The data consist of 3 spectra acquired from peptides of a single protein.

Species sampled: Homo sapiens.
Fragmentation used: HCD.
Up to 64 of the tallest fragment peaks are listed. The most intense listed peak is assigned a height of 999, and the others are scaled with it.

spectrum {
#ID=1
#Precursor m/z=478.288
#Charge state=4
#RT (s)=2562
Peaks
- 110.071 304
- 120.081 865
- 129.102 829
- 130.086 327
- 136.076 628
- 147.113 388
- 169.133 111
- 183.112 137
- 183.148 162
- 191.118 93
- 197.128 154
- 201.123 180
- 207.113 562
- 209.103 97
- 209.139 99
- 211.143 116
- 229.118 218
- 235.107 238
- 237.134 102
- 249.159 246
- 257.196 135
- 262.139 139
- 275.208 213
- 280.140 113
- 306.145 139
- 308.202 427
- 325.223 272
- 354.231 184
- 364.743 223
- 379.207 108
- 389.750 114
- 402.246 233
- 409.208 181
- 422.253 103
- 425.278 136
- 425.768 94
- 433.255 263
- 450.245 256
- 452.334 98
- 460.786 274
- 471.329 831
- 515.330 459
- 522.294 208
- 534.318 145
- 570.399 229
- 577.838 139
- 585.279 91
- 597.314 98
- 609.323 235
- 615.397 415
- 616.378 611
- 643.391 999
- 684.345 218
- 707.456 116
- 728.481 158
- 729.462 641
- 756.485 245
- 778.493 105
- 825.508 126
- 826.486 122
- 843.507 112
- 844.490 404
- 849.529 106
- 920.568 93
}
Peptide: YLRPLLSFAAAHVPVKK
Match confidence: high, 99%
Fragment assignments:
643.391 b(5)
120.081 imm F
471.329 y(4)
129.102 y(1)-H2O
136.076 imm Y
207.113 int. SF-CO
615.397 a(5)
147.113 y(1)
130.086 y(1)-NH3
110.071 imm H
460.786 y(9)²⁺
325.223 int. PVK
433.255 b(3)
249.159 a(2)
235.107 int. SF
570.399 y(5)
275.208 y(2)
354.231 y(6)²⁺
201.123 int. LS
183.148 int. PL-CO
197.128 int. VP
534.318 y(10)²⁺
577.838 y(11)²⁺
306.145 int. SFA
183.112 int. LS-H2O
257.196 y(2)-H2O
826.486 b(7)-NH3
707.456 y(6)
211.143 int. PL
389.750 y(7)²⁺
280.140 int. AAH
843.507 b(7)
169.133 int. VP-CO
379.207 int. AAHV
849.529 y(8)
778.493 y(7)
422.253 b(7)²⁺
237.134 int. HV
209.139 int. HV-CO
209.103 int. AH
920.568 y(9)

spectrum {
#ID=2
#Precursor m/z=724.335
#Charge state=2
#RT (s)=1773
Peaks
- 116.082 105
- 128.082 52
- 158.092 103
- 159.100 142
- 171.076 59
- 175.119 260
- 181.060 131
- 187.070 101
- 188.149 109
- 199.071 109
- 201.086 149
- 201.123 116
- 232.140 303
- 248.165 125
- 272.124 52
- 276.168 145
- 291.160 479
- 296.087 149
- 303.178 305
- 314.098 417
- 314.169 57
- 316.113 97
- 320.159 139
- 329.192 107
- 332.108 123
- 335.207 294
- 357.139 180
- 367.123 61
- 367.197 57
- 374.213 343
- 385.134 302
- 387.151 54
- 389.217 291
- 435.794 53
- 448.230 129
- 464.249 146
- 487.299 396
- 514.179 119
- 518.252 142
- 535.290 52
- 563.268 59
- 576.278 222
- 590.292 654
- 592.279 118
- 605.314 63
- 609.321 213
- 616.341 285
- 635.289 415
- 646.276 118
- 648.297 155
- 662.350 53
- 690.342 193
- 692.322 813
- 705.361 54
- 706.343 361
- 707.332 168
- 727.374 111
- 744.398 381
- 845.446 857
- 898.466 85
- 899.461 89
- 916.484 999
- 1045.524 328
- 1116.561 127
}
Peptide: ESDAEATQELAAGR
Match confidence: high, 99%
Fragment assignments:
916.484 y(9)
845.446 y(8)
314.098 b(3)-H2O
487.299 y(5)
744.398 y(7)
374.213 y(4)
1045.524 y(10)
303.178 y(3)
232.140 y(2)
385.134 b(4)-H2O
616.341 y(6)
175.119 y(1)
201.086 int. AE
1116.561 y(11)
332.108 b(3)
514.179 b(5)-H2O
727.374 y(7)-NH3
199.071 b(2)-H2O
158.092 y(1)-NH3
187.070 int. DA
316.113 int. DAE
899.461 y(9)-NH3
898.466 y(9)-H2O
314.169 int. ELA
387.151 int. DAEA
272.124 int. AEA

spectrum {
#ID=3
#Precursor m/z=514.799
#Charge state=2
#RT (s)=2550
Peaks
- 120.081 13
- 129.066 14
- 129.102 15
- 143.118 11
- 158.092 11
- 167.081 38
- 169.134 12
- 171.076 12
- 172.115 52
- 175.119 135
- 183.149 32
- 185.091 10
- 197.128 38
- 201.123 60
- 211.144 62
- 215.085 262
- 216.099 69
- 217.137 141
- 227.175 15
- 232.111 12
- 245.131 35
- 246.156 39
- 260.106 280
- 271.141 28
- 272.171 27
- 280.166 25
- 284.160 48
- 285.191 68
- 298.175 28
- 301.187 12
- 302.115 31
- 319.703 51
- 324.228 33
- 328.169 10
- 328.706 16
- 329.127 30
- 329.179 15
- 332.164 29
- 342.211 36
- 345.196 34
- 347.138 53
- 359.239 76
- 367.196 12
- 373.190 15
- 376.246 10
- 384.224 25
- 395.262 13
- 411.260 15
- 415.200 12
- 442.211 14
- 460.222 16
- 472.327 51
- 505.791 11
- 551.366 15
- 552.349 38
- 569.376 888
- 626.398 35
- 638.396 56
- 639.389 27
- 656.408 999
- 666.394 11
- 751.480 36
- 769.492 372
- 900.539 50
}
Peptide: GAMLSPLLAR
Match confidence: high, 99%
Fragment assignments:
656.408 y(6)
569.376 y(5)
769.492 y(7)
260.106 b(3)
217.137 int. ML-CO
175.119 y(1)
359.239 y(3)
285.191 y(5)²⁺
211.144 int. PL
201.123 int. LS
638.396 y(6)-H2O
472.327 y(4)
319.703 y(6)-H2O²⁺
900.539 y(8)
246.156 y(2)
167.081 int. SP-H2O
552.349 y(5)-NH3
342.211 y(3)-NH3
751.480 y(7)-H2O
245.131 int. ML
345.196 a(4)
324.228 int. PLL
183.149 int. PL-CO
332.164 int. MLS
298.175 int. LSP
280.166 int. LSP-H2O
460.222 b(5)
328.706 y(6)²⁺
373.190 b(4)
411.260 int. LSPL
227.175 int. LL
129.066 b(2)
442.211 b(5)-H2O
395.262 int. PLLA
232.111 a(3)
158.092 y(1)-NH3
505.791 p-H2O²⁺
185.091 int. SP
376.246 y(7)-H2O²⁺

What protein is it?
Ectonucleoside triphosphate diphosphohydrolase 7 (ENTPD7, Q9NQZ7).

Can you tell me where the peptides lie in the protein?
YLRPLLSFAAAHVPVKK (147-163), ESDAEATQELAAGR (237-250), GAMLSPLLAR (383-392).

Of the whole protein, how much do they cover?
41 of its 604 residues (7%).